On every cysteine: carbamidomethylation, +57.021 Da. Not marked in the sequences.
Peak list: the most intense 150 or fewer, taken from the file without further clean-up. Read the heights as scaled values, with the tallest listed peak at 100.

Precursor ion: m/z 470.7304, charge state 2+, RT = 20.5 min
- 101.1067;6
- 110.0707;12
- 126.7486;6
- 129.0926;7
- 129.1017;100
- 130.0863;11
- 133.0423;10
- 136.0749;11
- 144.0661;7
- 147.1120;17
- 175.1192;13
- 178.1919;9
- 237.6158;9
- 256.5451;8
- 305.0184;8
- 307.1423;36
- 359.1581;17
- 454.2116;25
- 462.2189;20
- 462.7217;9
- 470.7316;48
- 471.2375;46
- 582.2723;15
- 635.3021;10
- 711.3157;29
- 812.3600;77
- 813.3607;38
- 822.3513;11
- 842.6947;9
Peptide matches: {"KTEQFCK": "almost certain"}
Mods: only the fixed ones
Chemical formula: C40H65N11O13S
Theoretical neutral mass: 939.4484 Da
Mass error: -2.3 ppm
Share of listed intensity explained: 81%
Backbone bonds with an ion: 6 of 6
Protein's organism: Homo sapiens
Observed mass: 939.446 Da
Residues whose order the peaks leave open: none
Peak assignments: {"147.1120": "y1", "307.1423": "y2", "454.2116": "y3", "582.2723": "y4", "711.3157": "y5", "812.3600": "y6", "129.1017": "y1-H2O", "130.0863": "y1-NH3", "101.1067": "a1", "462.2189": "parent-NH3^2", "470.7316": "parent^2", "359.1581": "int TEQ", "133.0423": "imm. C(cam)", "462.7217": "parent-NH3^2 iso1", "471.2375": "parent^2 iso1", "813.3607": "y6 iso1"}

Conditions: Material from Homo sapiens was analysed. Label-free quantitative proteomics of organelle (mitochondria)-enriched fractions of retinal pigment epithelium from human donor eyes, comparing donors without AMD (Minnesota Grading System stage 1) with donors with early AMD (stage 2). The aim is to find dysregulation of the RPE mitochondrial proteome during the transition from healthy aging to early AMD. Sample conditions: material: retinal pigment epithelium, organelle-enriched fraction; clinical group: no AMD (Minnesota Grading System stage 1). Proteolysis was carried out with trypsin. Mass spectrometer used: Orbitrap Fusion Lumos.